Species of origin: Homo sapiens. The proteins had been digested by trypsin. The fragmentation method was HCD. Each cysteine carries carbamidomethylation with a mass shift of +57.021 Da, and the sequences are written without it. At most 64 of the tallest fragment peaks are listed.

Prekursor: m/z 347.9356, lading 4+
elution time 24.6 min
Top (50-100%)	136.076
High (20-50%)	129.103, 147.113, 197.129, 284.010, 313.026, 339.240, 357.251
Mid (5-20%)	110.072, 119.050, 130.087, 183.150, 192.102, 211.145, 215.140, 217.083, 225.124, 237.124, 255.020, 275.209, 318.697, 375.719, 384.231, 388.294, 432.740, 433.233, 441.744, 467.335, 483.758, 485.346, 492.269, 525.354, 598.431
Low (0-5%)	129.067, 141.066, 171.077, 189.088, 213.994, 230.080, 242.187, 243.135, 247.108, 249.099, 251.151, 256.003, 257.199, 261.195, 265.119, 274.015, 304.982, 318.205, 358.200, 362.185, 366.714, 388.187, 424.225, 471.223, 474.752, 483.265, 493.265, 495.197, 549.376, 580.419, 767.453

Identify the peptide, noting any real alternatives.
ELYTDNQHLKK (very high, 99%)

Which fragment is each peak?
immonium H 110.07
y1-H2O+ 129.10
y1-NH3+ 130.09
immonium Y 136.08
y1+ 147.11
int(TD-CO) 189.09
a2+ 215.14
int(TD) 217.08
b2-H2O+ 225.12
int(YT-CO) 237.12
int(LK) 242.19
b2+ 243.14
int(YT-H2O) 247.11
int(HL) 251.15
y2-H2O+ 257.20
int(YT) 265.12
y2+ 275.21
y5-NH3++ 318.70
y6-NH3++ 375.72
y6++ 384.23
b3-H2O+ 388.19
y3+ 388.29
y7-H2O++ 432.74
y7-NH3++ 433.23
y7++ 441.74
y8-H2O++ 483.27
y8-NH3++ 483.76
y8++ 492.27
int(DNQH) 495.20
y4+ 525.35
y6+ 767.45